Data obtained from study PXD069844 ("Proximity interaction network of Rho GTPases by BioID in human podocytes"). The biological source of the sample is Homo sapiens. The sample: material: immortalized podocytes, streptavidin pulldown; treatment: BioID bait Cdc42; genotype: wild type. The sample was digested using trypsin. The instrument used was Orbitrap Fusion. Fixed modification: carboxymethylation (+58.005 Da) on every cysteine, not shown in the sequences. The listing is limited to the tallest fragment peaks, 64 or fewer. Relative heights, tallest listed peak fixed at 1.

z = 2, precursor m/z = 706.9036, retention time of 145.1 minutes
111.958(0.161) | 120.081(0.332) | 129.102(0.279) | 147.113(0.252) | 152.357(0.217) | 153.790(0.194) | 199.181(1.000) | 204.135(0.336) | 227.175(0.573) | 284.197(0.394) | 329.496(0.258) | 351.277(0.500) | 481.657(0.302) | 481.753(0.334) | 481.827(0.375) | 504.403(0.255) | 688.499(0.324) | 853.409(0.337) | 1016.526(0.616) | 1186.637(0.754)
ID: LLGLNELDDLLGK - fairly confident, 90%
Molecular formula: C63H109N15O21
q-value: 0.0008
Assignments:
ion	m/z
y1	147.113
y2	204.135
y9	1016.526
y11	1186.637
b2	227.175
b3	284.197
y1-18	129.102
a2	199.181